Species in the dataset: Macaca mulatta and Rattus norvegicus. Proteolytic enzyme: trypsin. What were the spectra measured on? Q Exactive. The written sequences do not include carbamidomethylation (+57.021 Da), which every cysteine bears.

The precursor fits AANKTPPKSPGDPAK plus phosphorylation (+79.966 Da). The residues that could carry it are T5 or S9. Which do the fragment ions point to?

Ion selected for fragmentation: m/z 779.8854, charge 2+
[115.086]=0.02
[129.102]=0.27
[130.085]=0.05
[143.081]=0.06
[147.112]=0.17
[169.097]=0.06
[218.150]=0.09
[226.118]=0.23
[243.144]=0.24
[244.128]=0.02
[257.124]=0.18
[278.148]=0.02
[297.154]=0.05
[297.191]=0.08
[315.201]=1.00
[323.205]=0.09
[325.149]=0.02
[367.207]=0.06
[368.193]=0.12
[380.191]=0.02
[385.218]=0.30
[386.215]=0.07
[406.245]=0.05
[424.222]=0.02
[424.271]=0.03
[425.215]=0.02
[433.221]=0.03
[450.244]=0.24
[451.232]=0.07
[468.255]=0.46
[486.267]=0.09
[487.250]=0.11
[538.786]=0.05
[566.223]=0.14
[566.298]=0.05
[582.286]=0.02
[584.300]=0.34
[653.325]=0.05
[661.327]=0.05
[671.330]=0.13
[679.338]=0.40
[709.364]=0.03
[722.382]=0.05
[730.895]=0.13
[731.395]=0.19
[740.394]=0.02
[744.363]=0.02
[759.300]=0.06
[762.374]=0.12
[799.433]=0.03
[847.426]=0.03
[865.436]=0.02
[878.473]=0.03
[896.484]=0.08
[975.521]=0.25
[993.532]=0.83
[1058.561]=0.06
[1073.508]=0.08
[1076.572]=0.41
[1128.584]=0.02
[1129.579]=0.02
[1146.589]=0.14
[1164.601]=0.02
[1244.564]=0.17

AANKT[Phospho]PPKSPGDPAK, with T5 as the site. ion(s): y7 at 671.330, y9 at 896.484 and y10 at 993.532 | fits: T5 | does not fit: S9.

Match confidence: near certain
What each peak is:
  147.112 y1
  218.150 y2
  315.201 y3
  487.250 y5
  584.300 y6
  671.330 y7
  799.433 y8
  896.484 y9
  993.532 y10
  744.363 y14++
  143.081 b2
  257.124 b3
  385.218 b4
  1244.564 b12
  129.102 y1-H2O
  130.085 y1-NH3
  297.191 y3-H2O
  566.298 y6-H2O
  653.325 y7-H2O
  878.473 y9-H2O
  975.521 y10-H2O
  1076.572 y11-H3PO4
  538.786 y11-H3PO4++
  367.207 b4-H2O
  368.193 b4-NH3
  468.255 b5-H3PO4
  1146.589 b12-H3PO4
  115.086 a2
  730.895 prec-H3PO4++
  169.097 int. PA
  243.144 int. NK
  323.205 int. PPK
  582.286 int. PKSPGD
  731.395 prec-H3PO4++ iso1